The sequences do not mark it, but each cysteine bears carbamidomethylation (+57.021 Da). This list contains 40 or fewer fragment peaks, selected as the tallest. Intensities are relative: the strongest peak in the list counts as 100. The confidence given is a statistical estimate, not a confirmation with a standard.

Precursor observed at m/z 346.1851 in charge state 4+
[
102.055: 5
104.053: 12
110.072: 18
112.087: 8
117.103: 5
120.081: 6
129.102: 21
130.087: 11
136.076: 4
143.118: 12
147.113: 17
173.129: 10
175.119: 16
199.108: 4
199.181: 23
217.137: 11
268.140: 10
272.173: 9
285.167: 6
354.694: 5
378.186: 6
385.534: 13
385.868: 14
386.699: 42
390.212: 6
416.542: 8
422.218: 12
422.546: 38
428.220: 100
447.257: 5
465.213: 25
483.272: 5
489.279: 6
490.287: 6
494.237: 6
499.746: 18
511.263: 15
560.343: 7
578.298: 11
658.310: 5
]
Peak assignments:
- E immonium, 102.055
- R-NH3 immonium, 112.087
- y1, 175.119
- y2, 272.173
- y6-NH3++, 378.186
- y9+++, 385.534
- y9+++ iso1, 385.868
- y6++, 386.699
- y10+++, 428.220
- y8++, 499.746
- QRPE internal, 511.263
- y5-NH3, 658.310
Likeliest peptide: VQRPEPSCRPR, very strong
Mods: only the fixed ones
Theoretical neutral mass: 1380.7045 Da
Error: +4.9 ppm
Intensity explained: 45%
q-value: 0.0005
Species: Mus musculus
Neutral mass: 1380.711 Da
Stretches of unproven order: P4-E5, P6-R9

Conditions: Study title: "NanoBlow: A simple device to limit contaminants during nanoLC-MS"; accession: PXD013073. The sample material stems from Mus musculus. Proteins were subjected to digestion with trypsin. Precursors were fragmented using HCD; instrument: Q Exactive.